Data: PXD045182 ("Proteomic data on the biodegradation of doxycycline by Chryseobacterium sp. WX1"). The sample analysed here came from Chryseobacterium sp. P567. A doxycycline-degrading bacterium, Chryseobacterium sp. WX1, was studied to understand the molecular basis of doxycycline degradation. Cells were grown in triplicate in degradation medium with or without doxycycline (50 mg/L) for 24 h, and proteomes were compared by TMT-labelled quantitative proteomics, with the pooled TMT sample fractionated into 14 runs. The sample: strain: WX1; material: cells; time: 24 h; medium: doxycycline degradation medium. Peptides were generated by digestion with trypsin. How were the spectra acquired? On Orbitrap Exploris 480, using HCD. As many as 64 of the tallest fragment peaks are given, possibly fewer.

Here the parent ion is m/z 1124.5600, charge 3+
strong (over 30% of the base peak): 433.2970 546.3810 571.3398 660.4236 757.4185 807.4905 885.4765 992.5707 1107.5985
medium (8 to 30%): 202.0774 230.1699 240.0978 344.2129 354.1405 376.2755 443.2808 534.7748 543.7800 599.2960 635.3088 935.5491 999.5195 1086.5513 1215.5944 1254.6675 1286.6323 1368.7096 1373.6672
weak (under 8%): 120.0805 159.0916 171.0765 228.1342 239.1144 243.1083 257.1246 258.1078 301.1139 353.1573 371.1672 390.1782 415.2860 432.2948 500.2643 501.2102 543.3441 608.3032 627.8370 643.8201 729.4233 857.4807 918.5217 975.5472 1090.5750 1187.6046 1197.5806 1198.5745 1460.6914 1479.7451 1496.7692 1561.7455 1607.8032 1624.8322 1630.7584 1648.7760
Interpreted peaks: 376.2755 -> y1 +K(+229.16), 433.2970 -> y2 +G, 546.3810 -> y3 +I, 660.4236 -> y4 +N, 807.4905 -> y5 +F, 1107.5985 -> y8 +NGE, 1254.6675 -> y9 +F, 627.8370 -> y9 2+, 1368.7096 -> y10 +N, 1496.7692 -> y11 +Q, 1624.8322 -> y12 +Q, 344.2129 -> b1 +(+229.16)-N, 443.2808 -> b2 +V, 571.3398 -> b3 +Q, 757.4185 -> b4 +W, 885.4765 -> b5 +Q, 999.5195 -> b6 +N, 1086.5513 -> b7 +S, 1215.5944 -> b8 +E, 1286.6323 -> b9 +A, 1373.6672 -> b10 +S, 1460.6914 -> b11 +S, 1561.7455 -> b12 +T, 1648.7760 -> b13 +S, 918.5217 -> y6-H2O, 975.5472 -> y7-H2O, 1090.5750 -> y8-NH3, 1479.7451 -> y11-NH3, 1607.8032 -> y12-NH3, 1197.5806 -> b8-H2O, 1198.5745 -> b8-NH3, 1630.7584 -> b13-H2O, 415.2860 -> a2, 543.3441 -> a3, 729.4233 -> a4, 857.4807 -> a5, 1187.6046 -> a8, 228.1342 -> internal VQ, 243.1083 -> internal QN, 257.1246 -> internal QQ, 301.1139 -> internal NGE, 371.1672 -> internal QQN, 390.1782 -> internal QNF, 120.0805 -> imm. F, 159.0916 -> imm. W, 230.1699 -> tag ion
Sequence: (+229.16)-NVQWQNSEASSTSVQQNFNGEFNIGK(+229.16)
Probability: 99%
Not ruled out: none
Modifications: a TMT 6/10/11-plex tag on the N-terminus and a TMT 6/10/11-plex tag on K26
Molecular formula: C140[13C]8H225N39[15N]2O49
Monoisotopic mass: 3370.6584 Da
Mass error: -0.1 ppm
Backbone bonds with an ion: 23 of 25
Protein: TonB-dependent siderophore receptor (EU348_10515, A0A411DMP3)
Order not fixed by the main ion series: N19-E21